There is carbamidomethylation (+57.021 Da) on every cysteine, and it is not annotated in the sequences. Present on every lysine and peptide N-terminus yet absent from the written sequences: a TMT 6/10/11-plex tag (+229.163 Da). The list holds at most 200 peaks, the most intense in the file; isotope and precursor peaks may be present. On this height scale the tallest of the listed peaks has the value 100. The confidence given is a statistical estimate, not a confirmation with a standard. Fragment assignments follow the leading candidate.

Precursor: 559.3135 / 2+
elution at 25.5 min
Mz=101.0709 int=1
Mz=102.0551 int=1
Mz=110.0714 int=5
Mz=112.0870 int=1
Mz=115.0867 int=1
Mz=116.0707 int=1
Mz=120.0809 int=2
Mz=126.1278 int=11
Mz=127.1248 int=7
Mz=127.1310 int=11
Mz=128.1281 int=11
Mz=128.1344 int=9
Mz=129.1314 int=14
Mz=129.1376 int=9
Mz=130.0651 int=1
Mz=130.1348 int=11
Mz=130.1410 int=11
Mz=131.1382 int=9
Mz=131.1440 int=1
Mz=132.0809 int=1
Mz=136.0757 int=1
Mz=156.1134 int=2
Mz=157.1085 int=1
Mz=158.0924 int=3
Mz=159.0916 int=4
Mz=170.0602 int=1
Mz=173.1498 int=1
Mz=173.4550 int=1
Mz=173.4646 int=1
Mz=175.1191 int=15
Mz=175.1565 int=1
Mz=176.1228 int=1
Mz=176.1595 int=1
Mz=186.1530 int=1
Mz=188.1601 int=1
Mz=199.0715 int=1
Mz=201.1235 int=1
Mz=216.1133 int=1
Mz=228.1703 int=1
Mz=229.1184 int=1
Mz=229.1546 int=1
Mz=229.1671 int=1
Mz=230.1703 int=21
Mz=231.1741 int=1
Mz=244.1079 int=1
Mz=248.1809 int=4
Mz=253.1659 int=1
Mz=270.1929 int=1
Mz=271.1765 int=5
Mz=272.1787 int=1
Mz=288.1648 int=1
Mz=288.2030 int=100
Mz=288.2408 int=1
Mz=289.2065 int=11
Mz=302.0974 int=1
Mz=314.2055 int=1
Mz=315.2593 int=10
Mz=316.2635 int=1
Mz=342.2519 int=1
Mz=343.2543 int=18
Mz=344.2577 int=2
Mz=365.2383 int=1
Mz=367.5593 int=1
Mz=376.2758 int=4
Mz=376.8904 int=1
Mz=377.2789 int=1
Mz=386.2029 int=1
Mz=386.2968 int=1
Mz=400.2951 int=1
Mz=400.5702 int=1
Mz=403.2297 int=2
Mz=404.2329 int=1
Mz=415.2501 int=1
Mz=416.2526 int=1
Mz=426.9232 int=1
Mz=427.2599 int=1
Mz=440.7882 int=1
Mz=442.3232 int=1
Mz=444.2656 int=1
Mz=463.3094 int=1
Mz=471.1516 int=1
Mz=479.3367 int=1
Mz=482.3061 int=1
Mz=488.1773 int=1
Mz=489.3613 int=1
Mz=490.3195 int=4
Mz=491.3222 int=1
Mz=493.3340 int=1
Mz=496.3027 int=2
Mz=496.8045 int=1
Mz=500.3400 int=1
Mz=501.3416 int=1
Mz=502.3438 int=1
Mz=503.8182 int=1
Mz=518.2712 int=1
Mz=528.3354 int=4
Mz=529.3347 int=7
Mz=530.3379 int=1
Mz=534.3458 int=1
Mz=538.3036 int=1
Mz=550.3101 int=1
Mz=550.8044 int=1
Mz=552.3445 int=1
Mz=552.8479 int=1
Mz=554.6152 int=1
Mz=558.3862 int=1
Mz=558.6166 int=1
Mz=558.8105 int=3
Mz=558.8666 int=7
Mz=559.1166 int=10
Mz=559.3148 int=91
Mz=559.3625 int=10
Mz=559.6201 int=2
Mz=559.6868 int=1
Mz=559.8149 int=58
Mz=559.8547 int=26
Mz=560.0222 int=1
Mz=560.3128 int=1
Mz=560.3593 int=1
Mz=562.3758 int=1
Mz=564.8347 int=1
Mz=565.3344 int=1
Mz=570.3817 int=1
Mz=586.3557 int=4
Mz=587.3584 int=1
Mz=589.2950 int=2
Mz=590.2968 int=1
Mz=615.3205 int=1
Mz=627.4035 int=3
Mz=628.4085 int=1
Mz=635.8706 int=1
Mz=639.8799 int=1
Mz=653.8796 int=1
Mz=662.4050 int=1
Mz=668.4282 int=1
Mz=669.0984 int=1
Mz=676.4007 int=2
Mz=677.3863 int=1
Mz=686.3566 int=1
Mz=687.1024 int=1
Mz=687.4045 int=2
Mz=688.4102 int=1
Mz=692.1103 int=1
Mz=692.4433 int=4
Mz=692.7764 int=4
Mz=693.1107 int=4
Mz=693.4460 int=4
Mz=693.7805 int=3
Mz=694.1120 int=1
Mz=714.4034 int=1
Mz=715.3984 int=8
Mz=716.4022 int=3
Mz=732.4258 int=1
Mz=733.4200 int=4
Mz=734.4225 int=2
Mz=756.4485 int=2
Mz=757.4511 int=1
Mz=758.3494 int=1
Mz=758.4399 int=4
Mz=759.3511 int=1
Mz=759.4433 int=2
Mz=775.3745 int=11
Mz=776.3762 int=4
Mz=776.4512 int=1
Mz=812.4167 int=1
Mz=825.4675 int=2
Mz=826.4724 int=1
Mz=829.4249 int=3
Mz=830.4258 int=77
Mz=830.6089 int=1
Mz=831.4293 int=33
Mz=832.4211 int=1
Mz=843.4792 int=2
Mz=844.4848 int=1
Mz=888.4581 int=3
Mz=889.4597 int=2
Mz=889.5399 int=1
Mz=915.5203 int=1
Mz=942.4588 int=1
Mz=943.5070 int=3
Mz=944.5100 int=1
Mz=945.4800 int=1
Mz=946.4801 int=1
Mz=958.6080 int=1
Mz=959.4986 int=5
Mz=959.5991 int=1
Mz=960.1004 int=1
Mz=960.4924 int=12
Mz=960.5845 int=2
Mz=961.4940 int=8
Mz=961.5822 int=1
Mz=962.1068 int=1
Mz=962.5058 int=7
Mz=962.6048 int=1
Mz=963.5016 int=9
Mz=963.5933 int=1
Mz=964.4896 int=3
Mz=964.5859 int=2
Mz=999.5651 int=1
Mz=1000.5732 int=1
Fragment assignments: 288.20 [y2], 559.31 [p^2], 830.43 [b5], 831.43 [b5 isotope], 230.17 [intact tag], 343.25 [b1], 175.12 [y1], 129.13 [reporter], 130.14 [reporter], 289.21 [y2 isotope], 775.37 [y6], 130.13 [reporter], 126.13 [reporter], 127.13 [reporter], 128.13 [reporter], 315.26 [a1], 129.14 [reporter], 131.14 [reporter], 128.13 [reporter], 715.40 [b4], 127.12 [reporter], 529.33 [b2], 271.18 [y2-17], 776.38 [y6 isotope], 159.09 [imm(W)], 586.36 [b3], 158.09 [y1-17], 716.40 [b4 isotope], 943.51 [b6], 403.23 [y3], 589.30 [y5], 344.26 [b1 isotope], 687.40 [a4], 231.17 [intact tag isotope], 530.34 [b2 isotope], 944.51 [b6 isotope], 112.09 [imm(R-17)], 550.31 [p-18^2], 488.18 [internal-WGED], 501.34 [a2], 587.36 [b3 isotope], 244.11 [internal-WG], 386.20 [y3-17], 102.06 [imm(E)], 812.42 [b5-18], 758.35 [y6-17], 316.26 [a1 isotope], 550.80 [p-17^2], 688.41 [a4 isotope], 302.10 [internal-GED], 270.19 [y2-18], 502.34 [a2 isotope], 176.12 [y1 isotope], 201.12 [internal-DL-28], 216.11 [internal-WG-28], 590.30 [y5 isotope], 229.12 [internal-DL], 759.35 [y6-17 isotope], 272.18 [y2-17 isotope], 157.11 [y1-18], 404.23 [y3 isotope], 915.52 [a6], 131.14 [reporter]
Peptide candidates:
1. IWGEDLR | 99%
Modified residues: only the fixed ones; Molecular formula: C48[13C]4H81N12[15N]O14; Error: -0.5 ppm; Explained intensity: 64%; From protein: Nicotinamide phosphoribosyltransferase (NAMPT, P43490); Protein positions: 290-296; Organism: Homo sapiens; Neutral mass: 1116.612 Da; Order taken from the database: none

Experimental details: Material from Homo sapiens was analysed. Conditions of this sample: material: sperm from semen; clinical group: normal. The proteins were cleaved with trypsin. The spectra come from Orbitrap Fusion, and fragmentation was by HCD.